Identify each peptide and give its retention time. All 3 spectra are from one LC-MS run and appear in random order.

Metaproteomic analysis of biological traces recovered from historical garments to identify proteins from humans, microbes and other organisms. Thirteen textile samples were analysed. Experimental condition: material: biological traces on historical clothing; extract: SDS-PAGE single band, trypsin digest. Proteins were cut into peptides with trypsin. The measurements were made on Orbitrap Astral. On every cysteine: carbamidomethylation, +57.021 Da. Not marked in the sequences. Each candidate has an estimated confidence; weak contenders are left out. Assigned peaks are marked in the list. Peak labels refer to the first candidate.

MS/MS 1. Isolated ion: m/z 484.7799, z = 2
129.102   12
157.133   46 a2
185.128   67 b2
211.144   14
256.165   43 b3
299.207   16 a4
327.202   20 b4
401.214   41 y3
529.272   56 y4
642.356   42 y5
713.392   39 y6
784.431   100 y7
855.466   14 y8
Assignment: LAAAIQPER
Chance of being right: 0.99
Recorded at 15.9 min

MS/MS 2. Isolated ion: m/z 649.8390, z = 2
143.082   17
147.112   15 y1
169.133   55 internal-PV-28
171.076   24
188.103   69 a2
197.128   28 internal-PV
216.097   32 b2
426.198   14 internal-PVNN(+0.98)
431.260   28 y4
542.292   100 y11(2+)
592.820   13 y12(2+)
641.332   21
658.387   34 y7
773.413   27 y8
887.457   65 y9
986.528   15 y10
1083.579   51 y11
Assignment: NTPVNN(+0.98)GGIGQVK
Chance of being right: 0.98
Recorded at 16.2 min

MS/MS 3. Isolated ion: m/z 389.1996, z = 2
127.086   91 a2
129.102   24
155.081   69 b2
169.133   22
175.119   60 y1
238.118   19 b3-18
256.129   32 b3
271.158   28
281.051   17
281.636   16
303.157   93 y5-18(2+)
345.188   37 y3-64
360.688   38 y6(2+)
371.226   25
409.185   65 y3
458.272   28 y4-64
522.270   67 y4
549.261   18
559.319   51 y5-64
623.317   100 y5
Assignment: GPTLSM(+15.99)R
Chance of being right: 0.99
Recorded at 10.9 min